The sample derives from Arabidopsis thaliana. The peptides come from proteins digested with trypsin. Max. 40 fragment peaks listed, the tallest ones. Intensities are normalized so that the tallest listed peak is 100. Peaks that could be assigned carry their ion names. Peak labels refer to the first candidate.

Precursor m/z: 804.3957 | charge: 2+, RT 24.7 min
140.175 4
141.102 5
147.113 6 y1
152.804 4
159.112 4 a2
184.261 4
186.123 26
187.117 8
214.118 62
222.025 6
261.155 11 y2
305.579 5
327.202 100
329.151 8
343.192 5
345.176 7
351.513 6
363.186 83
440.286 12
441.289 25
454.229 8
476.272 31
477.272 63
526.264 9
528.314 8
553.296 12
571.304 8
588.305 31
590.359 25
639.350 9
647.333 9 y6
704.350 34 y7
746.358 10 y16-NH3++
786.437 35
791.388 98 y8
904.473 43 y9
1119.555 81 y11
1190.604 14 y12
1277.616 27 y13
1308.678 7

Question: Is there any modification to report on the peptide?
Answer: Modifications to report: none.

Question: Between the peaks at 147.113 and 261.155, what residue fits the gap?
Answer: Between the peaks lies a gap of 114.042, matching asparagine (N), for which the residue mass is 114.043.

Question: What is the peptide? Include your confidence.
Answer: VSGSSASQISGGSELNK, probability 0.99

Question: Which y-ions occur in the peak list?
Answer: y1, y2, y6, y7, y8, y9, y11, y12 and y13.

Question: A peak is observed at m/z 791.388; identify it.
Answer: The ion y8 accounts for m/z 791.388: the last 8 residues (SGGSELNK), charge 1+.

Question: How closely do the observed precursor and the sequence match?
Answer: The calculated value is m/z 804.3972, and the resulting error is -1.9 ppm.